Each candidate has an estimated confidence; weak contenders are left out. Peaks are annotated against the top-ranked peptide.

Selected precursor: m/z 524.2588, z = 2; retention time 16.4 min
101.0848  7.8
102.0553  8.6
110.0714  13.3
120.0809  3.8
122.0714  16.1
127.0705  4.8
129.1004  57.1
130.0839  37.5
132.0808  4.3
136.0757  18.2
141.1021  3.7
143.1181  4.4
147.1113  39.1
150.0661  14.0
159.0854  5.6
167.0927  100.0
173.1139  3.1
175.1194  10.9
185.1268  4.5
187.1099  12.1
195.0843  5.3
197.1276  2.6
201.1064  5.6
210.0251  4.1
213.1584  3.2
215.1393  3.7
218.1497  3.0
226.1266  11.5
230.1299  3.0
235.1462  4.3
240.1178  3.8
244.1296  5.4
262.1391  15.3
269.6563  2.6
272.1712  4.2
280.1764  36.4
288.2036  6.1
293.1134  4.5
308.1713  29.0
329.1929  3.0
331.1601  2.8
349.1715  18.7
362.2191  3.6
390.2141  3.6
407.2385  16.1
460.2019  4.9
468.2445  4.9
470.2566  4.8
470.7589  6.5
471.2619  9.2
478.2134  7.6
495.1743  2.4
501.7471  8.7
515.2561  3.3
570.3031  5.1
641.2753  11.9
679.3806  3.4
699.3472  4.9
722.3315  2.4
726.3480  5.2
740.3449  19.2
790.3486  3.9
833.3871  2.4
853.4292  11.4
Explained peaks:
y1 +K	147.1113
y2 +D	262.1391
y3 +S	349.1715
y4 +E	478.2134
y5 +Y	641.2753
y6 +V	740.3449
y7 +L	853.4292
b1 +[Carbamidomethyl]-H	195.0843
b2 +L	308.1713
b3 +V	407.2385
b4 +Y	570.3031
b5 +E	699.3472
y1-18	129.1004
y1-17	130.0839
y2-18	244.1296
y3-18	331.1601
y4-18	460.2019
y6-18	722.3315
a1	167.0927
a2	280.1764
precursor-18^2+	515.2561
internal-LV	213.1584
internal-YE	293.1134
internal-YESD	495.1743
immonium E	102.0553
immonium H	110.0714
immonium Y	136.0757
Ranking:
* [Carbamidomethyl]-HLVYESDK	moderate
* H[Carbamidomethyl]LVYESDK	very weak
The peaks do not settle the modification site.
Source protein: Reticulocalbin-1 (RCN1, Q15293); Position in protein: 287-294; Organism: Homo sapiens

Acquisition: Origin (species): Homo sapiens. For digestion, trypsin was used. Spectrometer: Q Exactive.